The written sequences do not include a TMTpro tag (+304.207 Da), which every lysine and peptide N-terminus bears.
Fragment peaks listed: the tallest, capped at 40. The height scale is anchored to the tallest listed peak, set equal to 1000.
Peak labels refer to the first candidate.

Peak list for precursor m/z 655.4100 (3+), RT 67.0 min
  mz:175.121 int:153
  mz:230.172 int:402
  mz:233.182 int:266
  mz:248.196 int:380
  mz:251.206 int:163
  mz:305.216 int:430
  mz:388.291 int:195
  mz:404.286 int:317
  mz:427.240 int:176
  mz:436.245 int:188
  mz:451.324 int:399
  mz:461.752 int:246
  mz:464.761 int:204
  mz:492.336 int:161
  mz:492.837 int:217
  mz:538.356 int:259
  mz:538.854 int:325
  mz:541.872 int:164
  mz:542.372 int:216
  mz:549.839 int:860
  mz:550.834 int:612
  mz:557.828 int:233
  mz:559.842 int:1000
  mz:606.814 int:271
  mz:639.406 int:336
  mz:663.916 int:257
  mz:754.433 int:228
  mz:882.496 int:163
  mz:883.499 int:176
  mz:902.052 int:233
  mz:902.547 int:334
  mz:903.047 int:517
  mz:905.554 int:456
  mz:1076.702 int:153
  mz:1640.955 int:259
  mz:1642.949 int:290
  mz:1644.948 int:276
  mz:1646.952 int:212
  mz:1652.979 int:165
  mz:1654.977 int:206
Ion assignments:
m/z 305.216: whole tag
m/z 451.324: y1
m/z 639.406: y3
m/z 404.286: b1
m/z 538.356: y2
m/z 754.433: y4
m/z 542.372: b4^2 M+1
m/z 883.499: y5 M+1
m/z 541.872: b4^2
m/z 882.496: y5
m/z 492.336: b3^2
First choice: VKFVQDTSK
Reliability: 0.99
Modifications: only the fixed ones
Chemical formula: C71[13C]21H153N15[15N]6O24
Error: +8.0 ppm
Bonds covered: 7 of 8

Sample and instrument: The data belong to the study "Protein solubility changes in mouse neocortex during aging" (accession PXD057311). This sample is of Mus musculus origin. Recorded for this sample: run type: fraction series; material: neocortex; fraction: basic pH fraction 30. Digest: trypsin. Mass spectrometer Orbitrap Exploris 480, fragmentation HCD.